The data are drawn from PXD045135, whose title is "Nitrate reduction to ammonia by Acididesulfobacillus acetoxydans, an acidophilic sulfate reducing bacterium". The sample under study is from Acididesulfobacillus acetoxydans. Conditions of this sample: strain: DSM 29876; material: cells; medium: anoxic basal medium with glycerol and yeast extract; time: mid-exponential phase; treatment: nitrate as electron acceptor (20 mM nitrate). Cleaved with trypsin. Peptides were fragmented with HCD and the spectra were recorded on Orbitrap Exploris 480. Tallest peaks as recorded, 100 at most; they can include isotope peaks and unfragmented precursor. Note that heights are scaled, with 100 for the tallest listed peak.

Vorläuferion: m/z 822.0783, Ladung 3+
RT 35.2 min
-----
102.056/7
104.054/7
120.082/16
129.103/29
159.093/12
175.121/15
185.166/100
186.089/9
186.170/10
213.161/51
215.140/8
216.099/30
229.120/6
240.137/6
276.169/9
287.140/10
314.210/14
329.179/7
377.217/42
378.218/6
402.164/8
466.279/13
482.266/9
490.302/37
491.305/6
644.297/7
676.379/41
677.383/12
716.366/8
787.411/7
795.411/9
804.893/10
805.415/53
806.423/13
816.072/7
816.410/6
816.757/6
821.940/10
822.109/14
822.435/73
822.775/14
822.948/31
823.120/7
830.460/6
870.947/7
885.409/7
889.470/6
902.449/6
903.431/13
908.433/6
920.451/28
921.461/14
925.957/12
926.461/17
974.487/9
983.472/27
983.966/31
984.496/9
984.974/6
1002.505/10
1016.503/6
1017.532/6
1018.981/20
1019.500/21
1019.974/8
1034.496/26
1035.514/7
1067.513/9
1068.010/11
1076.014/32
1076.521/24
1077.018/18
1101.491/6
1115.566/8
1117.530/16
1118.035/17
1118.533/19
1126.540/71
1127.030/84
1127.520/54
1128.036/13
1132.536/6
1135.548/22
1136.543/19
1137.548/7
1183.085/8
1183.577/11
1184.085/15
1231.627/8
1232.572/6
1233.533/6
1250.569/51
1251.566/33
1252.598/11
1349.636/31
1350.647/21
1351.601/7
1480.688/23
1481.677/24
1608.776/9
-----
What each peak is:
102.056,immonium E
104.054,immonium M
159.093,immonium W
175.121,y1
185.166,a2
186.089,int(NA)
186.170,a2 M+1
213.161,b2
215.140,int(LT)
216.099,int(TN)
229.120,int(DL)
276.169,y2
287.140,int(TNA)
314.210,b3
377.217,y3
378.218,y3 M+1
402.164,int(TNAD)
482.266,b5-NH3
490.302,y4
491.305,y4 M+1
676.379,y5
677.383,y5 M+1
787.411,y6-H2O
804.893,y13++
805.415,y6
806.423,y6 M+1
816.072,precursor-H2O+++
816.410,precursor-H2O+++ M+1
902.449,y7-H2O
903.431,y7-NH3
920.451,y7
921.461,y7 M+1
925.957,y15++
926.461,y15++ M+1
983.472,y16++
983.966,y16++ M+1
1016.503,y8-H2O
1018.981,y17++
1034.496,y8
1035.514,b18-H2O++
1067.513,y18-NH3++
1068.010,y18-NH3++ M+1
1076.014,y18++
1076.521,y18++ M+1
1077.018,y18++ M+2
1115.566,b10
1117.530,y9-H2O
1118.533,y9-H2O M+1
1126.540,y19++
1135.548,y9
1136.543,y9 M+1
1137.548,y9 M+2
1183.085,y20++
1183.577,y20++ M+1
1184.085,y20++ M+2
1232.572,y10-H2O
1233.533,y10-NH3
1250.569,y10
1251.566,y10 M+1
1349.636,y11
1350.647,y11 M+1
1480.688,y12
1608.776,y13
Best candidate: VLTNADLEKMVDTNDEWITTR
Estimated probability: 99%
Precursor mass error: +7.3 ppm
Bonds covered: 19 of 20
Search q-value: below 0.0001
Protein match: Beta-ketoacyl-[acyl-carrier-protein] synthase III (fabH, A0A8S0X6P8)
Position in protein: 17-37
Taxon: Acididesulfobacillus acetoxydans
Precursor neutral mass: 2463.213 Da
Stretches of unproven order: L7-E8